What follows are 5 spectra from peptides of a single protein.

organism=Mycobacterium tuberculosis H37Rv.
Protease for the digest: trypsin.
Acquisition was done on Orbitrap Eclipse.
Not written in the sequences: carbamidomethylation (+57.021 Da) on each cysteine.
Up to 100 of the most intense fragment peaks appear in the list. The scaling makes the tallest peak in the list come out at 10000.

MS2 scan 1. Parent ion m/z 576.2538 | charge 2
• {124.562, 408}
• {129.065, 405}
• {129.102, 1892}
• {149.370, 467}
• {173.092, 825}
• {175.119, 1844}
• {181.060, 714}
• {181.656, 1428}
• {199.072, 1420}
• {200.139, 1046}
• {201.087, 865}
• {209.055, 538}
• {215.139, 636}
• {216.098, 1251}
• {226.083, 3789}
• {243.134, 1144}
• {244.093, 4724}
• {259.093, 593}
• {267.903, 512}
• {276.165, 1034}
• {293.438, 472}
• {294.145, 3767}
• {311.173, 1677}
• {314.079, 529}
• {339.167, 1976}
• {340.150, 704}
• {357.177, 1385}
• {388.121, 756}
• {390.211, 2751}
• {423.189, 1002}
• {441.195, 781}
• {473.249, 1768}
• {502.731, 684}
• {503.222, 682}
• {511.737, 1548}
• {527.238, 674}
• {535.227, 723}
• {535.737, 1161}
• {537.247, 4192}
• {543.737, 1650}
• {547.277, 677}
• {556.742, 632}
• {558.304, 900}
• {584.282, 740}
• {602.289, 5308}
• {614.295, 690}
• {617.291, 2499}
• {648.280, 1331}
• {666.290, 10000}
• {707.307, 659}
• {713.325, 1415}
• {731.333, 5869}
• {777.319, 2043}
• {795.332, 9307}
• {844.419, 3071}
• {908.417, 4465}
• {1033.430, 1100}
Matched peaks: 175.119 -> y1, 215.139 -> internal-LE-CO, 216.098 -> a2, 226.083 -> b2-H2O, 243.134 -> internal-LE, 244.093 -> b2, 259.093 -> internal-EE, 276.165 -> y2, 339.167 -> b3-H2O, 340.150 -> b3-NH3, 357.177 -> b3, 390.211 -> y3, 473.249 -> y4-CH4SO, 502.731 -> y8-H2O(2+), 503.222 -> y8-NH3(2+), 511.737 -> y8(2+), 537.247 -> y4, 602.289 -> y5-CH4SO, 648.280 -> y5-H2O, 666.290 -> y5, 731.333 -> y6-CH4SO, 777.319 -> y6-H2O, 795.332 -> y6, 844.419 -> y7-CH4SO, 908.417 -> y7
Best hit: ENLEEM[+15.9949]NTR (confident)

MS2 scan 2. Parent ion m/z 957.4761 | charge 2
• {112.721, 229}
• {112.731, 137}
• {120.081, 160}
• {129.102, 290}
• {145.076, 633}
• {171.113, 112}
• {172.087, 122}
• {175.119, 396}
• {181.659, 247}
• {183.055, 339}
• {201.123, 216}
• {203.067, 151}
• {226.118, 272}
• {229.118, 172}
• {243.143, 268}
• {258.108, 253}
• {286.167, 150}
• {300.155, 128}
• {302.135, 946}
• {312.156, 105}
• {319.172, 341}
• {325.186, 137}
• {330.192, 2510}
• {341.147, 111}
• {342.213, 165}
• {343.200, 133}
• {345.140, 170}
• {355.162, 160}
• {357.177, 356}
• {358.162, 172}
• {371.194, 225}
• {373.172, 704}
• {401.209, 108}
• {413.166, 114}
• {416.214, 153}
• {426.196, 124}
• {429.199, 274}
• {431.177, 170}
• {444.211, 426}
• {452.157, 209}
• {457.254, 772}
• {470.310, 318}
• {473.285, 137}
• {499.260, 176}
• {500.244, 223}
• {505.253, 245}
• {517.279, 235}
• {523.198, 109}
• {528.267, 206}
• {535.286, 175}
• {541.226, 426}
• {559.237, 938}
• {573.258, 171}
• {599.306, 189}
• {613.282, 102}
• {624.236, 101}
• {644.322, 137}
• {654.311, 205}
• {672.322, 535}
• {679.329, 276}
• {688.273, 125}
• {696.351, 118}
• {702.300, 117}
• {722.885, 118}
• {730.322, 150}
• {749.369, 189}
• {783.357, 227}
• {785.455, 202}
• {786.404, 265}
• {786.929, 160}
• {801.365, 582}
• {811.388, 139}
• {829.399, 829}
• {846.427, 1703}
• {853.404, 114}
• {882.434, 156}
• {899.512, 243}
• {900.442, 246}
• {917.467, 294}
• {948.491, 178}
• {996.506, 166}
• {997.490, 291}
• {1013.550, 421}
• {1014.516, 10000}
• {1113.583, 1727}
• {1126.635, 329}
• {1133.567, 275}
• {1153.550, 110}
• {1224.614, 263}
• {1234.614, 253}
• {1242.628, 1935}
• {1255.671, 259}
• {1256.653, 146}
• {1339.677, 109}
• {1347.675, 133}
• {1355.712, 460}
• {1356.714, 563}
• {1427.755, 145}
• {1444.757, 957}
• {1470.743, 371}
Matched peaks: 120.081 -> Imm-F, 171.113 -> internal-VA, 175.119 -> y1, 201.123 -> internal-DI-CO, 203.067 -> b2, 229.118 -> internal-DI, 258.108 -> internal-AAD, 300.155 -> internal-ADI, 302.135 -> b3, 319.172 -> y3, 355.162 -> b4-H2O, 357.177 -> internal-DVAA, 358.162 -> internal-DIE, 371.194 -> internal-AADI, 373.172 -> b4, 416.214 -> a5, 426.196 -> b5-H2O, 429.199 -> internal-ADIE, 444.211 -> b5, 505.253 -> y4, 541.226 -> b6-H2O, 559.237 -> b6, 644.322 -> a7, 654.311 -> b7-H2O, 672.322 -> b7, 696.351 -> internal-PAPPFW, 749.369 -> y6, 783.357 -> b8-H2O, 801.365 -> b8, 829.399 -> y7-NH3, 846.427 -> y7, 917.467 -> y8, 996.506 -> y9-H2O, 997.490 -> b10, 1014.516 -> y9, 1113.583 -> y10, 1224.614 -> y11-H2O, 1242.628 -> y11, 1355.712 -> y12, 1356.714 -> y12 isotope, 1470.743 -> y13
Best hit: SDVAADIEVPAPPFWGSR (confident)

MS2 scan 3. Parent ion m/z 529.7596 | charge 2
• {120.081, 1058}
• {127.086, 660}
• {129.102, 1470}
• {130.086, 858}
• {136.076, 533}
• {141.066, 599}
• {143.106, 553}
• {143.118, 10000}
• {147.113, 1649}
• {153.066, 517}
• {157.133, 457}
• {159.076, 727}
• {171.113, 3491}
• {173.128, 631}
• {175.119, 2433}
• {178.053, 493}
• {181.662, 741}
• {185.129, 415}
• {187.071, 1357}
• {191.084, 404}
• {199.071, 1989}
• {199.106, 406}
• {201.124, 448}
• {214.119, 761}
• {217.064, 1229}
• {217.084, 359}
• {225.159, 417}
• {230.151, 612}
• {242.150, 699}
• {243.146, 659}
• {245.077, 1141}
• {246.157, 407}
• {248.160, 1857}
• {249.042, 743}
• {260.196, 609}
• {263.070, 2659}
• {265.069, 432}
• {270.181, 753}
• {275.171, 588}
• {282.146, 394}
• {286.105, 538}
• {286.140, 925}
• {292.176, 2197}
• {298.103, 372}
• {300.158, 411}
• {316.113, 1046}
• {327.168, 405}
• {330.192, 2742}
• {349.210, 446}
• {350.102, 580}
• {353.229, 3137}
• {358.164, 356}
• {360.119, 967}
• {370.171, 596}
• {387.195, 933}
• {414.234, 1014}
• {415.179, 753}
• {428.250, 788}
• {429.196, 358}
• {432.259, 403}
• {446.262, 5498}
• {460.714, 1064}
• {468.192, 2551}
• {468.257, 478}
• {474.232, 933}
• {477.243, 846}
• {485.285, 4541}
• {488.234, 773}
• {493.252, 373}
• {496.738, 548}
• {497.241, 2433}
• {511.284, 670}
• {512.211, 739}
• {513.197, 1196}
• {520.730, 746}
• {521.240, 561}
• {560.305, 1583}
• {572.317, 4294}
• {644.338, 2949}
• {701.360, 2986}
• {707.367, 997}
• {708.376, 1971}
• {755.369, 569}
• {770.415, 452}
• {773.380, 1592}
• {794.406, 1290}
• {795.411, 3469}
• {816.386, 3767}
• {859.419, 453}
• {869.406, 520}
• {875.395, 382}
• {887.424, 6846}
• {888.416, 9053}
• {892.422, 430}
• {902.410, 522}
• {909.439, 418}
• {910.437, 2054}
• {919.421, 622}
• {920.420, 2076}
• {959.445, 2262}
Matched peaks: 143.118 -> a2, 171.113 -> b2, 175.119 -> y1, 282.146 -> internal-ELG-H2O, 286.140 -> b3, 298.103 -> internal-ADE-H2O, 300.158 -> internal-ELG, 316.113 -> internal-ADE, 358.164 -> internal-DEL, 370.171 -> y3-NH3, 387.195 -> y3, 415.179 -> b4, 429.196 -> internal-ADEL, 474.232 -> y4, 644.338 -> y6, 755.369 -> y7-H2O, 773.380 -> y7, 888.416 -> y8, 959.445 -> y9
Best hit: VADELGSPDR (confident)
Further peaks fit a co-eluting peptide: M[+15.9949]DSFNPTTK, 2+, precursor 528.74. Ions: 147.113 -> y1, 248.160 -> y2, 263.070 -> b2, 349.210 -> y3, 350.102 -> b3, 446.262 -> y4, 560.305 -> y5, 794.406 -> y7

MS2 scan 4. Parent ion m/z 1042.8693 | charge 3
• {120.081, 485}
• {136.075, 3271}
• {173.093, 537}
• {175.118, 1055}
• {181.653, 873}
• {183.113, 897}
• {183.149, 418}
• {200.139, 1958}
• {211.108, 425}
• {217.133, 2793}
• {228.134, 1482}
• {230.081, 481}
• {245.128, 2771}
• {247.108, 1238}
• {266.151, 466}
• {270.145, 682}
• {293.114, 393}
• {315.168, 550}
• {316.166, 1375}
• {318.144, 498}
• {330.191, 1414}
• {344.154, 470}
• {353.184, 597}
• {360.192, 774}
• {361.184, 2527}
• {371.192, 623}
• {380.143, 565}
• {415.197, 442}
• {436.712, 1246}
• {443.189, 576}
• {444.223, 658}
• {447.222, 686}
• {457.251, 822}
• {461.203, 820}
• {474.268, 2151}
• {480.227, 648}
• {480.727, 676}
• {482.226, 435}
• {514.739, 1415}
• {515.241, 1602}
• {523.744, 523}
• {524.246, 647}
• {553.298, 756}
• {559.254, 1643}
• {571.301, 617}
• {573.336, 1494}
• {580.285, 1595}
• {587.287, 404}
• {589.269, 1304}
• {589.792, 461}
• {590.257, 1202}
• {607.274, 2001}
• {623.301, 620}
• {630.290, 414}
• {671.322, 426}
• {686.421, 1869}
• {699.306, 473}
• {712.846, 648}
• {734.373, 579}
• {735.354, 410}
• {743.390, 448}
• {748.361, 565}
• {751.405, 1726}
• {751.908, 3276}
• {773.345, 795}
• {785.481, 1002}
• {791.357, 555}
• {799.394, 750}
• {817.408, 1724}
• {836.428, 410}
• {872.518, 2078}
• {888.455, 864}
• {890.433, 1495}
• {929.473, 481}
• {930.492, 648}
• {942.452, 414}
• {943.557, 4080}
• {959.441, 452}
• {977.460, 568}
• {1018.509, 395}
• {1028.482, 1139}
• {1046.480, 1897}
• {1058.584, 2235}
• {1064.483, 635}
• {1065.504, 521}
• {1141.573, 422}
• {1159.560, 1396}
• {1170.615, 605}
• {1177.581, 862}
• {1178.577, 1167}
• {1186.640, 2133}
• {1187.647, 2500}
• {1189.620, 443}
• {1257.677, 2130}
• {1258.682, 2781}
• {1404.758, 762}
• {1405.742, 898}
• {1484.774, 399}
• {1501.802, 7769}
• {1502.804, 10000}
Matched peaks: 120.081 -> Imm-F, 136.075 -> Imm-Y, 173.093 -> internal-TA, 175.118 -> y1, 200.139 -> a2, 211.108 -> b2-NH3, 217.133 -> internal-PF-CO, 228.134 -> b2, 245.128 -> internal-PF, 293.114 -> internal-YE, 315.168 -> b3, 316.166 -> internal-PFA, 344.154 -> y3-NH3, 361.184 -> y3, 371.192 -> internal-PSVS, 380.143 -> internal-SYE, 444.223 -> internal-PFAQ, 461.203 -> b4-NH3, 474.268 -> y4, 559.254 -> internal-PFAQD, 573.336 -> y5, 589.269 -> b5-H2O, 607.274 -> b5, 630.290 -> internal-PFAQDA, 686.421 -> y6, 751.405 -> y14(2+), 773.345 -> b7-H2O, 785.481 -> y7, 791.357 -> b7, 872.518 -> y8, 890.433 -> b8, 943.557 -> y9, 959.441 -> b9-H2O, 977.460 -> b9, 1046.480 -> b10-H2O, 1058.584 -> y10, 1064.483 -> b10, 1159.560 -> b11-H2O, 1177.581 -> b11, 1178.577 -> b11 isotope, 1186.640 -> y11, 1187.647 -> y11 isotope, 1257.677 -> y12, 1258.682 -> y12 isotope, 1404.758 -> y13, 1484.774 -> y14-NH3, 1501.802 -> y14, 1502.804 -> y14 isotope
Best hit: QVSYEPSVSSLYTAIPFAQDASVLVIGER (confident)

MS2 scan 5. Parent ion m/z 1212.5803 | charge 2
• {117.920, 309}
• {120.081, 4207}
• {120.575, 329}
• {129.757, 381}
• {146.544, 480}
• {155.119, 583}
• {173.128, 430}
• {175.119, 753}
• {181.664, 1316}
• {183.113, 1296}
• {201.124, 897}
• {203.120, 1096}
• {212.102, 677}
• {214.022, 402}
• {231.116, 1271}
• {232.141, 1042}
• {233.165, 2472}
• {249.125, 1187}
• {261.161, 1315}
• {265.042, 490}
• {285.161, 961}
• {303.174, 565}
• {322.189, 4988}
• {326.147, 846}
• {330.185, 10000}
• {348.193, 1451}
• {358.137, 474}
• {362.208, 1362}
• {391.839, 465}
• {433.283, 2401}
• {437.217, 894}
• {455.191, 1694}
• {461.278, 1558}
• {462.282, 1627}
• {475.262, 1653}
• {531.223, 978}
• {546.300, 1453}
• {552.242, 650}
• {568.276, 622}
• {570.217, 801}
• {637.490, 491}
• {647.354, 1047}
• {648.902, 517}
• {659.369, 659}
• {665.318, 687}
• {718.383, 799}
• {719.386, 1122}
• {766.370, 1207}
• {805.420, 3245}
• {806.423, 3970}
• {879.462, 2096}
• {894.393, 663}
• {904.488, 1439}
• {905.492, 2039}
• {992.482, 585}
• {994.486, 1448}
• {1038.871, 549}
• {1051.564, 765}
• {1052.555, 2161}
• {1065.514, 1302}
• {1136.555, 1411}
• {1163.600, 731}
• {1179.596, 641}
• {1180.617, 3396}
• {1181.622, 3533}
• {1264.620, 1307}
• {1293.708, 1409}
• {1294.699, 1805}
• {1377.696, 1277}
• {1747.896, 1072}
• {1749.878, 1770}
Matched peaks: 120.081 -> Imm-F, 175.119 -> y1, 203.120 -> a2, 231.116 -> b2, 322.189 -> y2, 330.185 -> b3, 437.217 -> y3, 552.242 -> y4, 665.318 -> y5, 766.370 -> y6, 879.462 -> y7, 994.486 -> y8, 1065.514 -> y9, 1136.555 -> y10, 1264.620 -> y11, 1377.696 -> y12
Best hit: VMVGDGAMGTQLQAADLTLDDFR (confident)
Further peaks fit a co-eluting peptide: VTFIVDPNNEIQFVSATAGSVGR, 2+, precursor 1211.13. Ions: 201.124 -> b2, 232.141 -> y2, 348.193 -> b3, 461.278 -> b4, 475.262 -> y5, 546.300 -> y6, 718.383 -> y8, 805.420 -> y9, 904.488 -> y10

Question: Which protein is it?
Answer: Methionine synthase (metH, O33259).

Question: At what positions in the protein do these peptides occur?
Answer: VMVGDGAMGTQLQAADLTLDDFR (21-43), VADELGSPDR (110-119), QVSYEPSVSSLYTAIPFAQDASVLVIGER (321-349), ENLEEMNTR (799-807), SDVAADIEVPAPPFWGSR (908-925).

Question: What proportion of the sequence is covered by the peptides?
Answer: 7% coverage, from 89 of 1192 residues.